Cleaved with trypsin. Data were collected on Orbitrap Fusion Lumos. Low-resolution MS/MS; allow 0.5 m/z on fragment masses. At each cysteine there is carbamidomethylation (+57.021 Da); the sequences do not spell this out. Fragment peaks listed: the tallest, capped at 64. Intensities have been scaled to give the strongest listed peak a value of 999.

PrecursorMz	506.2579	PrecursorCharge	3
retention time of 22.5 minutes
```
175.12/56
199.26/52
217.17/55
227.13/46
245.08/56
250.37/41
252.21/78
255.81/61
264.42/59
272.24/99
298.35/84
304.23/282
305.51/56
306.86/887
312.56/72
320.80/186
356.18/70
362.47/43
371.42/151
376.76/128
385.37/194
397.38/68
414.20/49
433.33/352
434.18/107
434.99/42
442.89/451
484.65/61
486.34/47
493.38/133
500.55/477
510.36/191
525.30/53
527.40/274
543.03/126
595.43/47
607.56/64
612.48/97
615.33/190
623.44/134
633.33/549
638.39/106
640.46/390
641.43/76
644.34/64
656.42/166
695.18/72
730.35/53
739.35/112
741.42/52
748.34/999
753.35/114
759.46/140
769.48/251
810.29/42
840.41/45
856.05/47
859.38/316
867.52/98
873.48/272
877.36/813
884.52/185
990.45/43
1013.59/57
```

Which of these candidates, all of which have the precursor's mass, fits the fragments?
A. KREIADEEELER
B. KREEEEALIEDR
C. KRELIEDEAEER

Final answer: C, KRELIEDEAEER. Per candidate, the matched b and y ions number 9 for A, 6 for B and 22 for C.

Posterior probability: 0.99
Assignments: 175.12 (y1) | 217.17 (y3(2+)) | 304.23 (y2) | 320.80 (b5(2+)) | 385.37 (b6(2+)) | 414.20 (b3) | 433.33 (y3) | 434.18 (y3 isotope) | 442.89 (b7(2+)) | 486.34 (y4-H2O) | 500.55 (precursor-H2O(3+)) | 510.36 (b4-NH3) | 527.40 (b4) | 543.03 (b9(2+)) | 607.56 (b10(2+)) | 612.48 (a5) | 615.33 (y5-H2O) | 623.44 (b5-NH3) | 633.33 (y5) | 640.46 (b5) | 641.43 (b5 isotope) | 730.35 (y6-H2O) | 748.34 (y6) | 769.48 (b6) | 867.52 (b7-NH3) | 877.36 (y7) | 884.52 (b7) | 990.45 (y8) | 1013.59 (b8)